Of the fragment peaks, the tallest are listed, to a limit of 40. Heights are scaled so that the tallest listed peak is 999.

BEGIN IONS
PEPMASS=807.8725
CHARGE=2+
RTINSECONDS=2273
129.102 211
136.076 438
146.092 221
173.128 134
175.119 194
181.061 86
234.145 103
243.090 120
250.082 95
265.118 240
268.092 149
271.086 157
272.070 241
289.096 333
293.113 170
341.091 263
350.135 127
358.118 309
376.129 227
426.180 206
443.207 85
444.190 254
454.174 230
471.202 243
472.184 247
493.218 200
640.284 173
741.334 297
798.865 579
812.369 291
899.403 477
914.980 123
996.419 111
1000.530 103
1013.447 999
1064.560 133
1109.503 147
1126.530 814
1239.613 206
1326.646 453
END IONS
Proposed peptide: QC[Carbamidomethyl]SIINSATFSAC[Carbamidomethyl]R [very strong, 99%]
Calculated monoisotopic mass: 1613.7290 Da; Observed mass: 1613.730 Da; Order taken from the database: Q1-C2, S11-C13
Peak identities:
175.119 → y1
493.218 → y4
640.284 → y5
741.334 → y6
812.369 → y7
899.403 → y8
1013.447 → y9
1126.530 → y10
1239.613 → y11
1326.646 → y12
289.096 → b2
376.129 → b3
996.419 → y9-NH3
1109.503 → y10-NH3
271.086 → b2-H2O
272.070 → b2-NH3
358.118 → b3-H2O
471.202 → b4-H2O
472.184 → b4-NH3
798.865 → parent-H2O++

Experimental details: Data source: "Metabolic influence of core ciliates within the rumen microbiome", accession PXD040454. This one is from Capra hircus. The sample: material: rumen fluid. Proteins were proteolysed with trypsin. What were the spectra measured on? Q Exactive HF.